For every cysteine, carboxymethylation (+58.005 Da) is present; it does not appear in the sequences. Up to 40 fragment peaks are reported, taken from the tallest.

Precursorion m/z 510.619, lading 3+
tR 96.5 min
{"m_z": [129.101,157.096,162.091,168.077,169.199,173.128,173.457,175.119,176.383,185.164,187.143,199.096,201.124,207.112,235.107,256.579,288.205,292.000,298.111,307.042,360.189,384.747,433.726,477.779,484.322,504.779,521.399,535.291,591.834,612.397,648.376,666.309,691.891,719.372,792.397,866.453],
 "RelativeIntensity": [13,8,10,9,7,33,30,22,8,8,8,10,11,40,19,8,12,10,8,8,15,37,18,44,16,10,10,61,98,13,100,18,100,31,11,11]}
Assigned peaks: 175.119 -> y1 +R; 288.205 -> y2 +L; 484.322 -> y4 +PV; 384.747 -> y6^2 +RQ; 477.779 -> y8^2 +AD; 535.291 -> y9^2 +D; 591.834 -> y10^2 +L; 648.376 -> y11^2 +I; 691.891 -> y12^2 +S; 235.107 -> b2 +FS; 207.112 -> a2; 173.128 -> int(SI-CO); 201.124 -> int(SI)
Likeliest peptide: FSILDADRQPVLR, confident
Modified residues: none
Formula: C68H112N20O20
Monoisotopic mass: 1528.8362 Da
Matched intensity: 68%
Bonds covered: 9 of 12
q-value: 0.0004
From protein: Phospholipid scramblase 3 (Plscr3, Q9JIZ9)
Species: Mus musculus
Neutral mass: 1528.835 Da
Order not shown by the fragments: A6-D7, R8-Q9, P10-V11

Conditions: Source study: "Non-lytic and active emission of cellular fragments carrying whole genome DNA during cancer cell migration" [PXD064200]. Sample source (organism): Mus musculus. enzyme=trypsin. Spectrometer: Orbitrap Fusion.